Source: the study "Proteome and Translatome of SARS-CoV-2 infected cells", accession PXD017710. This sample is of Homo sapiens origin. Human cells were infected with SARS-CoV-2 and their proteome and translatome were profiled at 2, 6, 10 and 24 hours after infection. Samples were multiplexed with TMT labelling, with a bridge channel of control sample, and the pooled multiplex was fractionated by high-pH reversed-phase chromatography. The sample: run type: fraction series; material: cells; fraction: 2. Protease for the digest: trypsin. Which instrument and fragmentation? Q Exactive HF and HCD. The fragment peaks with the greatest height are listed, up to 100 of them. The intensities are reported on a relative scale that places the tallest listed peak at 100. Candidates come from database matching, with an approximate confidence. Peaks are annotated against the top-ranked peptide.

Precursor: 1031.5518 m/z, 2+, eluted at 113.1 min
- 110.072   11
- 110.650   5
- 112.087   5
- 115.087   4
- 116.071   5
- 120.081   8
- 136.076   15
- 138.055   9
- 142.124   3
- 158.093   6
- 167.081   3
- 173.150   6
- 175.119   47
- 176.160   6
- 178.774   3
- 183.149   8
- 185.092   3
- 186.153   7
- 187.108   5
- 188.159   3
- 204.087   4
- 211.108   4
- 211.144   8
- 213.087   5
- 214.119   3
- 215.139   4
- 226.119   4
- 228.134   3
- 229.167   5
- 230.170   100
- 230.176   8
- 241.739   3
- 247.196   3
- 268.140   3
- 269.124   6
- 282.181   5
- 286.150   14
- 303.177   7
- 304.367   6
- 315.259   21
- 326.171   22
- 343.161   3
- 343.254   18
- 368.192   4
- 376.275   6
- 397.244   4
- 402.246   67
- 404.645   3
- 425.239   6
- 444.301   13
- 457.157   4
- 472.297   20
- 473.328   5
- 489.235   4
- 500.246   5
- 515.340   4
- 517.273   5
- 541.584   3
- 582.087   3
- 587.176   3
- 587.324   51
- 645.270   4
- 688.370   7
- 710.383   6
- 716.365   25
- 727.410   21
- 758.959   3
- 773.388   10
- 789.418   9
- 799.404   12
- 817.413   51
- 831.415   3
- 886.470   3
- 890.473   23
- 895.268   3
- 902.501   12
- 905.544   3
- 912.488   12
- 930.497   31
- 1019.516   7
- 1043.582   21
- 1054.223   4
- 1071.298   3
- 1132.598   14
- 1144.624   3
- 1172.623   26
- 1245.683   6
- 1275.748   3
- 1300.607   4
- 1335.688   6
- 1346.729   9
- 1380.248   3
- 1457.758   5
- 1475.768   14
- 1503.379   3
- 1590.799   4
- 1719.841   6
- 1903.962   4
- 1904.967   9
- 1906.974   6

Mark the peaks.
- y1 +R, 175.119
- y2 +Q, 303.177
- y3 +V, 402.246
- y4 +D, 517.273
- y6 +PI, 727.410
- y7 +Y, 890.473
- y8 +E, 1019.516
- y9 +L, 1132.598
- y10 +I, 1245.683
- y11 +T, 1346.729
- y12 +E, 1475.768
- y13 +D, 1590.799
- y14 +E, 1719.841
- b1 +(+229.16)-L, 343.254
- b2 +E, 472.297
- b3 +D, 587.324
- b4 +E, 716.365
- b5 +T, 817.413
- b6 +I, 930.497
- b7 +L, 1043.582
- b8 +E, 1172.623
- b9 +Y, 1335.688
- y1-NH3, 158.093
- y2-NH3, 286.150
- y4-NH3, 500.246
- y6-NH3, 710.383
- y12-H2O, 1457.758
- b5-H2O, 799.404
- b6-H2O, 912.488
- a1, 315.259
- a2, 444.301
- a4, 688.370
- a5, 789.418
- a6, 902.501
- a8, 1144.624
- internal-PI-CO, 183.149
- internal-PI, 211.144
- internal-TI, 215.139
- internal-VQ, 228.134
- internal-PID, 326.171
- internal-DVQ, 343.161
- internal-PIDV, 425.239
- internal-YPID, 489.235
- imm R-NH3, 112.087
- imm Y, 136.076
- whole tag, 230.170

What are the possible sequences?
(+229.16)-LEDETILEYPIDVQR
Confidence: 0.99
Also possible: none found

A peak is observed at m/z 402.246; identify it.
The annotation at m/z 402.246 is y3, which stands for the last 3 residues (VQR), charge 1+.